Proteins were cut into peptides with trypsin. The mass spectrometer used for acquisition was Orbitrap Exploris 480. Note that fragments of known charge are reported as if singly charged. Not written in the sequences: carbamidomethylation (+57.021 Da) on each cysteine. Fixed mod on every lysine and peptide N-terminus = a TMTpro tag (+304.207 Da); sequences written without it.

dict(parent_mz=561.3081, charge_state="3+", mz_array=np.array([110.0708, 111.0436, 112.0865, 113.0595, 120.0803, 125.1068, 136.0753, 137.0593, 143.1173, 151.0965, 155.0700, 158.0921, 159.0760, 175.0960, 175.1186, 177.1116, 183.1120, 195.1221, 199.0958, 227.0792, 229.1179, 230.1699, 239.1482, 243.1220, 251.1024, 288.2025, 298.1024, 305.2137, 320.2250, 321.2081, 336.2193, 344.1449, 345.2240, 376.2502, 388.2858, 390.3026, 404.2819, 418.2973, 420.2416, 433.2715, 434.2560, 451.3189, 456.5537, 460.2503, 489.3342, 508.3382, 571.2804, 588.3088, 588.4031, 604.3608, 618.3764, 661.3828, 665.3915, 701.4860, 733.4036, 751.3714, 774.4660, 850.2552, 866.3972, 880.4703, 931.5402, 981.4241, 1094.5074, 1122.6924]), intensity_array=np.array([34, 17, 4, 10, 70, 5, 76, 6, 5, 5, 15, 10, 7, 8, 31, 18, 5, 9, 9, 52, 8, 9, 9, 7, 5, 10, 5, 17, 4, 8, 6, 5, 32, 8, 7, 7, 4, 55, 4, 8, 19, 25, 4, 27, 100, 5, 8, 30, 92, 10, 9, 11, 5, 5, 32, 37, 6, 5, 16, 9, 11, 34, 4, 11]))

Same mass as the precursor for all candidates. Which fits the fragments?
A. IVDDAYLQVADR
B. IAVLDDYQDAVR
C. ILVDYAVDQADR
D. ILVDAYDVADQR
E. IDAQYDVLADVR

Answer: B
Compare the matched b and y ions: 4 for A, 13 for B, 2 for C, 4 for D and 4 for E.

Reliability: secure, 99%
Peak annotations:
112.0865 imm R-NH3
136.0753 imm Y
158.0921 y1-NH3
175.1186 y1
229.1179 internal LD
305.2137 cleaved tag
344.1449 internal LDD
345.2240 y3
390.3026 a1
418.2973 b1
460.2503 y4
489.3342 b2
571.2804 y5-NH3
588.3088 y5
588.4031 b3
701.4860 b4
751.3714 y6
866.3972 y7
931.5402 b6
981.4241 y8
1094.5074 y9